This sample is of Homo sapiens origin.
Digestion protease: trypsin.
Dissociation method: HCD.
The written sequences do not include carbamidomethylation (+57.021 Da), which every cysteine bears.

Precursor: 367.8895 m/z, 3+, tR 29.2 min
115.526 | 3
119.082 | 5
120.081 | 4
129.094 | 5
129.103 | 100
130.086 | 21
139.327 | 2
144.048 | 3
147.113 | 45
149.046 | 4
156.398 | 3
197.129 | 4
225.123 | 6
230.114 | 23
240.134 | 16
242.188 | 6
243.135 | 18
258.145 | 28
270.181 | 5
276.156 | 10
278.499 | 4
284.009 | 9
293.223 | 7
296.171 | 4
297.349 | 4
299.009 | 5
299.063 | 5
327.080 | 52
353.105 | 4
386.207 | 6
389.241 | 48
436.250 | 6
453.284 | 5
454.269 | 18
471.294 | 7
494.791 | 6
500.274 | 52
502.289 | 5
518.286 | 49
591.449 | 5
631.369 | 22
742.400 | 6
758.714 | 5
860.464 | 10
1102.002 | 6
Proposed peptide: LKTQLELEK
Assignment confidence: 99%
Next best: none
Modified residues: none; Formula: C49H88N12O16; Monoisotopic mass: 1100.6441 Da; Matched intensity: 71%; Cleavages seen: 7 of 8; From protein: Zinc finger CCHC domain-containing protein 14 (ZCCHC14, Q8WYQ9); Position in protein: 347-355; Precursor neutral mass: 1100.647 Da; Order taken from the database: T3-Q4
Ion assignments: 129.103: y1-H2O, 130.086: y1-NH3, 147.113: y1, 225.123: int. LE-H2O, 230.114: int. TQ, 242.188: b2, 243.135: int. LE, 258.145: y2-H2O, 276.156: y2, 389.241: y3, 453.284: b4-H2O, 454.269: b4-NH3, 471.294: b4, 494.791: y8^2+, 500.274: y4-H2O, 518.286: y4, 631.369: y5, 742.400: y6-NH3